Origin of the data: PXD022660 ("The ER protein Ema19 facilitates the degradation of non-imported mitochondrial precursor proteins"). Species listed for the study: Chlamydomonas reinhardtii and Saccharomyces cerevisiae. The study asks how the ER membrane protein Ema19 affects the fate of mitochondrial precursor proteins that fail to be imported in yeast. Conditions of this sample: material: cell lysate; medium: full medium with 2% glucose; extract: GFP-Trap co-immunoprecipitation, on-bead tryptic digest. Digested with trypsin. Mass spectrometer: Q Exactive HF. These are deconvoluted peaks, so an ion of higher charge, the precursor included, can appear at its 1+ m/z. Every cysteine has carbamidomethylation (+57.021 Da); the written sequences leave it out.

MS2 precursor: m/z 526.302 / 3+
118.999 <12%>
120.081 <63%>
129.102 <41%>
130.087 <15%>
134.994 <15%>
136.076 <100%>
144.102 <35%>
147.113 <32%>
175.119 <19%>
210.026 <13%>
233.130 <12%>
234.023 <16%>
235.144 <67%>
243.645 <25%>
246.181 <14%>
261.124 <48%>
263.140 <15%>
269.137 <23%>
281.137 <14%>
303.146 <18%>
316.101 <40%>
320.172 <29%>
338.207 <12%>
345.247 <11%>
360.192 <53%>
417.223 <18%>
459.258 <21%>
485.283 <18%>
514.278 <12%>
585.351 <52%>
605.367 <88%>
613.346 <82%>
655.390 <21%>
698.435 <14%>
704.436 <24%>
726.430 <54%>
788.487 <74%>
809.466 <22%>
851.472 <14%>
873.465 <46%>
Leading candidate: YRPPVLM[+15.9949]VPYVVK
Assignment confidence: confident
Modifications: oxidation on M7
Chemical formula: C76H121N17O17S
Theoretical neutral mass: 1575.8847 Da
Share of listed intensity explained: 69%
Cleavages seen: 10 of 12
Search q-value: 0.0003
Observed mass: 1575.884 Da
Order not fixed by the main ion series: Y1-R2, P9-Y10
Identified fragments: 129.102 [y1-H2O] | 130.087 [y1-NH3] | 136.076 [Y immonium] | 147.113 [y1] | 233.130 [internal-PY-CO] | 235.144 [internal-YV-CO] | 246.181 [y2] | 261.124 [internal-PY] | 263.140 [internal-YV] | 303.146 [b2-NH3] | 320.172 [b2] | 345.247 [y3] | 360.192 [internal-VPY] | 417.223 [b3] | 459.258 [internal-VPYV] | 514.278 [b4] | 585.351 [a5] | 605.367 [y5] | 613.346 [b5] | 698.435 [a6] | 704.436 [y6] | 726.430 [b6] | 809.466 [b7-CH4SO] | 851.472 [y7] | 873.465 [b7]